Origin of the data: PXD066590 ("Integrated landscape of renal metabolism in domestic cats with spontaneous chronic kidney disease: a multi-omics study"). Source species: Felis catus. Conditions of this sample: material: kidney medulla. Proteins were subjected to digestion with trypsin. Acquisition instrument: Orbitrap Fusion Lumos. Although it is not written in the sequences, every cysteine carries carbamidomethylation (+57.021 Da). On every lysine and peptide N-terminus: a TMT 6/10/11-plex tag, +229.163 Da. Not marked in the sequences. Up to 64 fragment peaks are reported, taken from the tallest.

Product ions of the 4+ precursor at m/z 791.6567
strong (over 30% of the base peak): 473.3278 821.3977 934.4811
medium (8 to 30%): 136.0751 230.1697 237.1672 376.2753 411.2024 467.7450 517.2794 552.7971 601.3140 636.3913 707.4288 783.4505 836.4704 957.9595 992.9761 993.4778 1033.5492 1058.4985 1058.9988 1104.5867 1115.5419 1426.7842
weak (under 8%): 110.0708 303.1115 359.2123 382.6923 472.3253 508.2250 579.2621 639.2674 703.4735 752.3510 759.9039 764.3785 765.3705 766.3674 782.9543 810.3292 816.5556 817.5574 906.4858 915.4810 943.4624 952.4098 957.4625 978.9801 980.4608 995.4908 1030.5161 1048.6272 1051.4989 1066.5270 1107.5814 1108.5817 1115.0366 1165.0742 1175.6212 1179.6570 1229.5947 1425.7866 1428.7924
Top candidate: EGGQYGLVAACAAGGQGHAMIVEAYPK
Match probability: 99%
Chemical formula: C133[13C]8H221N35[15N]2O41S2
Monoisotopic mass: 3162.5996 Da
Error: -0.6 ppm
Explained intensity: 64%
Bond coverage: 17 of 26
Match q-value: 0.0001
From protein: Trifunctional enzyme subunit beta, mitochondrial (HADHB, A0ABI7XL76)
Precursor neutral mass: 3162.598 Da
Annotated peaks:
| m/z | ion |
|---|---|
| 376.2753 | y1 +K |
| 473.3278 | y2 +P |
| 237.1672 | y2^2+ |
| 636.3913 | y3 +Y |
| 707.4288 | y4 +A |
| 836.4704 | y5 +E |
| 1048.6272 | y7 +IV |
| 1179.6570 | y8 +M |
| 1030.5161 | y18^2+ |
| 359.2123 | b1 +E |
| 601.3140 | b4 +GGQ |
| 764.3785 | b5 +Y |
| 821.3977 | b6 +G |
| 934.4811 | b7 +L |
| 1033.5492 | b8 +V |
| 1104.5867 | b9 +A |
| 1175.6212 | b10 +A |
| 957.4625 | b18^2+ |
| 992.9761 | b19^2+ +A |
| 1058.4985 | b20^2+ +M |
| 1115.0366 | b21^2+ +I |
| 906.4858 | a7 |
| 303.1115 | int(AAC) |
| 110.0708 | imm(H) |
| 136.0751 | imm(Y) |
| 230.1697 | intact tag |
| 993.4778 | b19^2+ isotope |